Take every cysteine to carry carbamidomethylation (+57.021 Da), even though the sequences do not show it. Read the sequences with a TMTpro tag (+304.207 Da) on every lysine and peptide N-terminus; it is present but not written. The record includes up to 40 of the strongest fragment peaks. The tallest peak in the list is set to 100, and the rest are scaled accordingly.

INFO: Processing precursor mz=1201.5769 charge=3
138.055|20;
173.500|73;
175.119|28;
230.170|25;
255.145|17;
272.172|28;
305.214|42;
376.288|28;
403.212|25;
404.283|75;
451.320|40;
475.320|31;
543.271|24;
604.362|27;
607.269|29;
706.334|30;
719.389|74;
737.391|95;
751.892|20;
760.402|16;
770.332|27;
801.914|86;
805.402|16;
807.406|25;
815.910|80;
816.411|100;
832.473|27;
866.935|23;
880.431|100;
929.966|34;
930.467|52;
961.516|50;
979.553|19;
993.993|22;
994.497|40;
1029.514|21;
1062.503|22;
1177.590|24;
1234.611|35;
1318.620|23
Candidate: VAEDLESEGLM[Oxidation]AEEVQAVQQQEVYGM[Oxidation]MPR 80%; alternatively VAEDLESEGLM[Oxidation]AEEVQAVQQQEVYGMM[Oxidation]PR 10%
These differ only in where the modification sits.
Annotation (top candidate): 175.119 = y1 | 255.145 = y2-NH3 | 272.172 = y2 | 305.214 = intact tag | 376.288 = a1 | 403.212 = y3 | 404.283 = b1 | 475.320 = b2 | 543.271 = y5-CH4SO | 604.362 = b3 | 607.269 = y5 | 706.334 = y6-CH4SO | 719.389 = b4 | 770.332 = y6 | 805.402 = y7-CH4SO | 832.473 = b5 | 961.516 = b6 | 1062.503 = y9-CH4SO | 1177.590 = b8 | 1234.611 = b9 | 1318.620 = y11-CH4SO

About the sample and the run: Organism: Rattus norvegicus. Sample conditions: material: whole brain. Protein cleavage by trypsin. Spectra were recorded on Orbitrap Fusion using HCD fragmentation.